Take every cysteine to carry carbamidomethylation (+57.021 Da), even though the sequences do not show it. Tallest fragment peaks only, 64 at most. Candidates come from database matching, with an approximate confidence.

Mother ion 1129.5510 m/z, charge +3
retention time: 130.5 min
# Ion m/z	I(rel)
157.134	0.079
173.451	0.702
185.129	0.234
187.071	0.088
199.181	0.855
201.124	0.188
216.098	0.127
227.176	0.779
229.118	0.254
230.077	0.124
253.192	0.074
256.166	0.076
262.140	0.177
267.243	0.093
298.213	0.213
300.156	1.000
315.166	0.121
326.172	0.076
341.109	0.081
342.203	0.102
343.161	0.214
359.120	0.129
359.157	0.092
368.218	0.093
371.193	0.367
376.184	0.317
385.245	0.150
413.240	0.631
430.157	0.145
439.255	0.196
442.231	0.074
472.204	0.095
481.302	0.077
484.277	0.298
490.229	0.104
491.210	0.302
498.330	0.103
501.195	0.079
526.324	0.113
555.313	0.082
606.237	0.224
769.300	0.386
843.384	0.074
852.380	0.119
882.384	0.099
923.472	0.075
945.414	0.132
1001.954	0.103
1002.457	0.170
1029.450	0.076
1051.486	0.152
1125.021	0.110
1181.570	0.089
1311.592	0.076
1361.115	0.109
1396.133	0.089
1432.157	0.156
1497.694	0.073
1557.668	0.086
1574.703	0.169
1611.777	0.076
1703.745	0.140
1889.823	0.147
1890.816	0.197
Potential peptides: {"LLANLAAENDLFVIADEPYREFIYDDNDK": 0.99}
Calculated mass: 3385.6354 Da
Mass error: -1.3 ppm
Bond coverage: 17 of 28
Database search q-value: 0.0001
Source protein: Aminotransferase (FN1152, Q8REF4)
Precursor neutral mass: 3385.631 Da
Order not fixed by the main ion series: N4-A6, A7-D10, A15-D16, P18-E21, D28-K29
Peak assignments: 262.140 [y2 +DK]; 376.184 [y3 +N]; 491.210 [y4 +D]; 606.237 [y5 +D]; 769.300 [y6 +Y]; 882.384 [y7 +I]; 1029.450 [y8 +F]; 1574.703 [y12]; 1703.745 [y13 +E]; 852.380 [y13^2+]; 1889.823 [y15 +AD]; 945.414 [y15^2+]; 1001.954 [y16^2+ +I]; 1051.486 [y17^2+ +V]; 1125.021 [y18^2+ +F]; 1181.570 [y19^2+ +L]; 1396.133 [y23^2+]; 227.176 [b2 +LL]; 298.213 [b3 +A]; 359.157 [y3-NH3]; 843.384 [y13-H2O^2+]; 1611.777 [b28-H2O^2+]; 199.181 [a2]; 157.134 [internal-LA-CO]; 185.129 [internal-LA]; 187.071 [internal-AD]; 201.124 [internal-DL-CO]; 229.118 [internal-DL]; 230.077 [internal-ND]; 256.166 [internal-LAA]; 300.156 [internal-IAD]; 341.109 [internal-END-H2O]; 343.161 [internal-NDL]; 359.120 [internal-END]; 430.157 [internal-AEND]; 472.204 [internal-ENDL]; 490.229 [internal-NDLF]; 1002.457 [y16^2+ isotope]; 1890.816 [y15 isotope]

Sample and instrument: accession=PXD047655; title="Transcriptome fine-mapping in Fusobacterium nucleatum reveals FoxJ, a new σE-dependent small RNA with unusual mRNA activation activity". Species sampled: Fusobacterium nucleatum subsp. nucleatum ATCC 23726. Experimental condition: strain: ATCC 23726; material: cells; genome: NZ_CP028109.1. Proteolytic enzyme: trypsin. Which instrument and fragmentation? Orbitrap Fusion and HCD.